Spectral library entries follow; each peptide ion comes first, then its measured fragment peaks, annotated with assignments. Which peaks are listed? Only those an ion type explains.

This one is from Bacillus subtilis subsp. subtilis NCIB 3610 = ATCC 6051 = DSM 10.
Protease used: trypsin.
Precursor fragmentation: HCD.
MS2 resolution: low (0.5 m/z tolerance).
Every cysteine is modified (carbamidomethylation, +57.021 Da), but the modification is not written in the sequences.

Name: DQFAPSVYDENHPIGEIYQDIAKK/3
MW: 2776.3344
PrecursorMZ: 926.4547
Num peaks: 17
216.1 4 a2
226.0 9 b2-H2O
227.0 14 b2-NH3
244.0 100 b2
275.1 8 y2
328.2 3 y3-H2O
346.2 16 y3
374.1 7 b3-NH3
391.1 41 b3
392.2 8 b3 M+1
445.1 8 b4-NH3
462.2 7 b4
574.4 4 y5
935.6 3 y16(2+)
1017.4 12 y17(2+)
1164.7 4 y10
1165.5 3 y10 M+1
Certainty: near certain

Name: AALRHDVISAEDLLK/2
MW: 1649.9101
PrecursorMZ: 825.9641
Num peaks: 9
228.2 24 a3
260.2 44 y2
373.2 30 y3
382.2 48 b7(2+)
639.8 100 b12(2+)
696.4 42 b13(2+)
763.4 37 b7
817.2 23 precursor-H2O(2+)
876.4 37 b8
Certainty: near certain

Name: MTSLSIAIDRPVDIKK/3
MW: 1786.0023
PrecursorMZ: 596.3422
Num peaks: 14
205.0 69 a2
233.1 48 b2
257.2 49 y2-H2O
275.2 64 y2
302.1 42 b3-H2O or y5(2+)
388.2 74 y3
389.1 27 y3 M+1
542.7 26 y9(2+)
578.1 98 y10(2+)
634.4 35 y11(2+)
678.1 75 y12(2+)
778.1 100 y14(2+)
828.3 35 y15(2+)
1167.6 29 b11-H2O
Certainty: near certain

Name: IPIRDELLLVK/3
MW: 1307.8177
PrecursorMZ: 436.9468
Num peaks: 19
211.1 1 b2
246.1 11 y2
324.2 1 b3
348.7 5 y6-H2O(2+)
359.2 5 y3
362.9 5 b6(2+)
399.3 37 y10(3+)
419.4 11 b7(2+)
472.3 3 y4
476.0 6 b8(2+)
493.5 2 y8(2+)
550.0 15 y9(2+)
585.3 1 y5
598.5 100 y10(2+)
724.3 8 b6
725.3 3 b6 M+1
837.4 19 b7
950.4 21 b8
951.6 11 b8 M+1
Certainty: near certain